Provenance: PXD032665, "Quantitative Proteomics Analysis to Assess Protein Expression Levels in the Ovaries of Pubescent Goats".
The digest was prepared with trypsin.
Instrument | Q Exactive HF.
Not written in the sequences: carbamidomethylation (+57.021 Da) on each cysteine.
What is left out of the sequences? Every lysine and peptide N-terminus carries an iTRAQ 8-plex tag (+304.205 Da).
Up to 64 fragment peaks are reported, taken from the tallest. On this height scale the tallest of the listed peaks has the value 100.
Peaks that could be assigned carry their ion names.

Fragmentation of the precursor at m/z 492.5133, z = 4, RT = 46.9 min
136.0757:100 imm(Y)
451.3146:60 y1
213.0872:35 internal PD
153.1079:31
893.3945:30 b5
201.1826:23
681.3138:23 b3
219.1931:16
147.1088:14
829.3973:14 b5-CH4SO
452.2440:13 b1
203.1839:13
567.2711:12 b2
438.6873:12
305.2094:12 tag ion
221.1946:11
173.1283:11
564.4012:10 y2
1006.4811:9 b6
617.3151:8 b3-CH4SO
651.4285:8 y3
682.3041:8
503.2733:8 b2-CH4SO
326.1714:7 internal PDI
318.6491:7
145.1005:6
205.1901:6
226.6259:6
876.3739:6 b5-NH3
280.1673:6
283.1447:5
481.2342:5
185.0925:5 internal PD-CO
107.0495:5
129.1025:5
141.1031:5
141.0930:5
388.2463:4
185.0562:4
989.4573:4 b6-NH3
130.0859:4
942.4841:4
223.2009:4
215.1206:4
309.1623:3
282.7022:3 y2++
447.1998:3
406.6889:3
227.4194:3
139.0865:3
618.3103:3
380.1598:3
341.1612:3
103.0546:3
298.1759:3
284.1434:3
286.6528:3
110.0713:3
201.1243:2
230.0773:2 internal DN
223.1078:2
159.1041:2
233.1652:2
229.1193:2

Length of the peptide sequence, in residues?
Length: 11 residues.

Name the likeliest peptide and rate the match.
M[Oxidation]DNPDIFYSLK
ID confidence: 0.99

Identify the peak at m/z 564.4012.
m/z 564.4012 is assigned as y2, that is, the last 2 residues (LK), charge 1+.

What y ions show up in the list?
y1, y2 and y3.

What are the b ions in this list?
b1, b2, b3, b5 and b6.

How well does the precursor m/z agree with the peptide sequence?
The m/z should be 492.5156 in theory, so the error is -4.6 ppm.